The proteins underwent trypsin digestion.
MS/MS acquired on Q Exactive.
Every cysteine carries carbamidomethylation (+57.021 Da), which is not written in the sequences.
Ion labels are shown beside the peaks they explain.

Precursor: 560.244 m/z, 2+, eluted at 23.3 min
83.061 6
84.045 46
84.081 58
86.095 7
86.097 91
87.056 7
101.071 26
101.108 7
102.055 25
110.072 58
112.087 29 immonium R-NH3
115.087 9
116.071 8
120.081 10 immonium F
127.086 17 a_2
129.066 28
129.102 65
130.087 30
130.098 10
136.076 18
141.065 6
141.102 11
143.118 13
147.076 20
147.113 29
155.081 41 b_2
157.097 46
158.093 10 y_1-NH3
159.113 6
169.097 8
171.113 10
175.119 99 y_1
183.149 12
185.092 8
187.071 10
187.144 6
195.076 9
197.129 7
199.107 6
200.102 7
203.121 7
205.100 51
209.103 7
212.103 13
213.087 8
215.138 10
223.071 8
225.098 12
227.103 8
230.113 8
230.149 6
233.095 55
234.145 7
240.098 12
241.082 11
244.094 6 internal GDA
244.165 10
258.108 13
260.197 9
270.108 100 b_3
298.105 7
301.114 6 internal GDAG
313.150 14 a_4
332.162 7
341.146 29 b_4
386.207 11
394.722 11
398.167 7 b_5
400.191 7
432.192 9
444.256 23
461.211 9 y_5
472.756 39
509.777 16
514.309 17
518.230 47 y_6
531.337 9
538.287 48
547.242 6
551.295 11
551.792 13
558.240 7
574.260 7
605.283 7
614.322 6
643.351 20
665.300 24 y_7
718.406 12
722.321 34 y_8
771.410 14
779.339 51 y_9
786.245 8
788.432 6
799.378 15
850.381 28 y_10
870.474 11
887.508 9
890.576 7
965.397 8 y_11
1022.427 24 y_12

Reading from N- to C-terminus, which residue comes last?
That is arginine (R).

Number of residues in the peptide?
13 residues long.

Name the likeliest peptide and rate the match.
PGDAGGFGGGGDR
Conf.: high

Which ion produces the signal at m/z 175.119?
Ion y_1 is the peak at m/z 175.119: the last residue (R), charge 1+.

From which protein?
TAF15 RNA polymerase II, TATA box binding protein (TBP)-associated factor (taf15, A0A671WAD5), residues 354 to 366.

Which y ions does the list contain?
y1, y5, y6, y7, y8, y9, y10, y11 and y12.